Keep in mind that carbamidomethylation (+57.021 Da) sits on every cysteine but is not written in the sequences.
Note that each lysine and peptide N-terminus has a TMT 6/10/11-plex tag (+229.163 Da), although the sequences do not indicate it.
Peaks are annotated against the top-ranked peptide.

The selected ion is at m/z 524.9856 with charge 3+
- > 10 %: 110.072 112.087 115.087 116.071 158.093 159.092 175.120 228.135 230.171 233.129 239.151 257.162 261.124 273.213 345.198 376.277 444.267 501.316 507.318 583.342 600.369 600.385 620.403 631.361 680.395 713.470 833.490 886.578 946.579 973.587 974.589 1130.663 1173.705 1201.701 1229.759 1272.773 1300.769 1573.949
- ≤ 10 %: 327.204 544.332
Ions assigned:
y1 +R	175.12
y5	501.32
y6 +V	600.39
y7 +I	713.47
y9 +PY	973.59
b1 +D	345.20
b2 +V	444.27
b3 +R	600.37
y1-NH3	158.09
y2-NH3	257.16
b3-NH3	583.34
b4-NH3	680.40
int(VGA)	228.14
int(VGAV)	327.20
immonium R-NH3	112.09
cleaved tag	230.17
Sequence: DVRPYIVGAVVR (99%)
Calculated mass: 1571.9351 Da | Precursor error: -0.1 ppm | Matched intensity: 40% | Protein's organism: Homo sapiens | Precursor neutral mass: 1571.935 Da | Stretches of unproven order: P4-Y5, G8-V11

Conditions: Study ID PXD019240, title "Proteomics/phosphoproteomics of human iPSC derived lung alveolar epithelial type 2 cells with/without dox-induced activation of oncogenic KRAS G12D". The material is from Homo sapiens. Sample conditions: strain: iPSC line with NKX2-1 GFP and SFTPC tdTomato reporters; material: iPSC-derived alveolar epithelial type 2 cells; genotype: doxycycline-inducible KRAS G12D in AAVS1; extract: whole proteome; tmt mix: doxycycline vs vehicle. Digest: trypsin. Source instrument: Q Exactive HF-X. Charge deconvolution was applied to those fragments whose charge was readable.